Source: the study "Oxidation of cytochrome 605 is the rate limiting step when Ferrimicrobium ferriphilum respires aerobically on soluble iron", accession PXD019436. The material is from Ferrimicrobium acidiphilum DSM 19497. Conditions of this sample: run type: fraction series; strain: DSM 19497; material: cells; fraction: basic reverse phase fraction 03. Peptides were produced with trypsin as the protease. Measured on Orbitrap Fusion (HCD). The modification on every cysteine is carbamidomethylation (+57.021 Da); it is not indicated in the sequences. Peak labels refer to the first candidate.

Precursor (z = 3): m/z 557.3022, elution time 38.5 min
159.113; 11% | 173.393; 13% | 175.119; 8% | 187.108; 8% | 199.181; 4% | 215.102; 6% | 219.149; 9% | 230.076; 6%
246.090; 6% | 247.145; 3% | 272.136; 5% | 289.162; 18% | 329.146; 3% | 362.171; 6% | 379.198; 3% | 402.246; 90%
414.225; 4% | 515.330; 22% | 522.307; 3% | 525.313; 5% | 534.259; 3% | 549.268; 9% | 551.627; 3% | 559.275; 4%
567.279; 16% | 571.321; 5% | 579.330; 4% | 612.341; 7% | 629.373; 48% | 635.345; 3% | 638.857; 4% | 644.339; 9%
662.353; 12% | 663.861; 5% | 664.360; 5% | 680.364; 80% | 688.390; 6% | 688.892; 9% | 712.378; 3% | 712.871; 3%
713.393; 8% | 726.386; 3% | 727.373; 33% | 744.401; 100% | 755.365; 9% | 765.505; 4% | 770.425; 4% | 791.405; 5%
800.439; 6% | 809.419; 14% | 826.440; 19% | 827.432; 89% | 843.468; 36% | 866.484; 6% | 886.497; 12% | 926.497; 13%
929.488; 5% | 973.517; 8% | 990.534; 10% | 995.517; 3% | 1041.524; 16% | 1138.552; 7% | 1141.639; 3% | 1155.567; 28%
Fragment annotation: y1 at 175.119, internal VD-CO at 187.108, internal VD at 215.102, internal FV-CO at 219.149, internal DN at 230.076, internal FV at 247.145, y2-NH3 at 272.136, y2 at 289.162, internal VDN at 329.146, b3-NH3 at 362.171, b3 at 379.198, y3 at 402.246, y4 at 515.330, b5-H2O at 549.268, parent-NH3+++ at 551.627, b5 at 567.279, y5-NH3 at 612.341, y5 at 629.373, b6-H2O at 662.353, b6 at 680.364, y6-H2O at 726.386, y6-NH3 at 727.373, y6 at 744.401, b7-H2O at 809.419, y7-NH3 at 826.440, b7 at 827.432, y7 at 843.468, b8 at 926.497, y8-NH3 at 973.517, y8 at 990.534, b9 at 1041.524, b10-NH3 at 1138.552, b10 at 1155.567
Best candidate: KSYSTLFVDNILNR
Conf.: very high
Molecular formula: C75H120N20O23
Error: +0.7 ppm
Bond coverage: 10 of 13
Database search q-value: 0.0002
From protein: Foldase protein PrsA (prsA, A0A0D8FUV8)
Position in protein: 69-82
Species: Ferrimicrobium acidiphilum
Observed mass: 1668.885 Da
Residues whose order the peaks leave open: K1-Y3, S4-T5